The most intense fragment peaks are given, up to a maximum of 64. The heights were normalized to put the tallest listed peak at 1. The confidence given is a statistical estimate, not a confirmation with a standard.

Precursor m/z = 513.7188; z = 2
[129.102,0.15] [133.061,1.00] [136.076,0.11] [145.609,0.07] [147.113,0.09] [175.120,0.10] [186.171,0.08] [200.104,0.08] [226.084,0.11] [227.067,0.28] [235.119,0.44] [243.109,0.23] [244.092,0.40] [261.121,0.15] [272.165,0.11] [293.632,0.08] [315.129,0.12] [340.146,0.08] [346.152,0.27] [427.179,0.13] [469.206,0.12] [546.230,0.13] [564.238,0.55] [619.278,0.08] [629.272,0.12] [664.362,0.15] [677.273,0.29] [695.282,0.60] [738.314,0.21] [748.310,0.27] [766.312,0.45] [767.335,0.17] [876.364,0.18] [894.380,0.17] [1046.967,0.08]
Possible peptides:
1) HPEAEMAQN | 99%
Modified residues: none | Monoisotopic mass: 1025.4236 Da | Precursor error: -0.6 ppm | Measured neutral mass: 1025.423 Da | Termini: one end was not made by the enzyme | Order not fixed by the main ion series: H1-P2, E3-E5
Ion assignments: {"y1": 133.061, "int(AQ)": 200.104, "b2": 235.119, "y2-H2O": 243.109, "y2-NH3": 244.092, "y2": 261.121, "y3-NH3": 315.129, "b3-H2O": 346.152, "int(PEAE)": 427.179, "b5-H2O": 546.230, "b5": 564.238, "b6-H2O": 677.273, "b6": 695.282, "b7-H2O": 748.310, "b7": 766.312, "b8-H2O": 876.364, "b8": 894.380}

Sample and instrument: In terms of species, the sample is from Homo sapiens. The protease here was trypsin. These are HCD spectra acquired on Orbitrap Exploris 240.